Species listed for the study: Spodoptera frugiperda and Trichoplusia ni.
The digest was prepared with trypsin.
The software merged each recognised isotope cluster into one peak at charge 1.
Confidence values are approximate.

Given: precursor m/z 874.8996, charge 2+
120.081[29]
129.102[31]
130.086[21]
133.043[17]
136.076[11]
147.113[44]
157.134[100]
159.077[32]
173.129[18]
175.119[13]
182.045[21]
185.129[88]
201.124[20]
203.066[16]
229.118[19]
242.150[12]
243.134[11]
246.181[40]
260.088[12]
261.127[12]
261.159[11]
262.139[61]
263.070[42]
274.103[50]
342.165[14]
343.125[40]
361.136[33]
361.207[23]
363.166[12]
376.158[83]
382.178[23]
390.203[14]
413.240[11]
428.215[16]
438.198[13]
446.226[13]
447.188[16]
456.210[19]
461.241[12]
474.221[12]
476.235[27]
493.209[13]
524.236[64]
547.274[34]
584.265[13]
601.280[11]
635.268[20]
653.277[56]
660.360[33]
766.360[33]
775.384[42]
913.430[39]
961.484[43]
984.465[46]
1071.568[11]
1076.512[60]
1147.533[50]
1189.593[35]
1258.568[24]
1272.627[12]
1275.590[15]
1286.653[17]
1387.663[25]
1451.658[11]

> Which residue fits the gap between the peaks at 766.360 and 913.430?
Taking the difference yields 147.070, in agreement with phenylalanine (F), residue mass 147.068.

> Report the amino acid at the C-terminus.
K, that is, lysine.

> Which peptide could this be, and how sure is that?
TGDSLQYAFIEFDDK
Conf.: strong

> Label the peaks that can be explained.
120.081	Imm-F
129.102	y1-H2O
130.086	y1-NH3
136.076	Imm-Y
147.113	y1
159.077	b2
260.088	GDS internal
262.139	y2
274.103	b3
343.125	b4-H2O
361.136	b4
363.166	QYA internal
382.178	YAF internal
390.203	FIE internal
446.226	a5
456.210	b5-H2O
461.241	AFIE internal
474.221	b5
524.236	y4
584.265	b6-H2O
635.268	y5-H2O
653.277	y5
766.360	y6
913.430	y7
984.465	y8
1147.533	y9
1258.568	y10-NH3
1275.590	y10

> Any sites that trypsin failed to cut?
No missed cleavages.

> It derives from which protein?
peptidylprolyl isomerase (SFRICE_001671, A0A2H1V225, Spodoptera frugiperda), residues 277 to 291; the same sequence is also encoded elsewhere (other genes: 1).

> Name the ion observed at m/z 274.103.
At m/z 274.103 the ion is b3, which denotes the first 3 residues (TGD), charge 1+.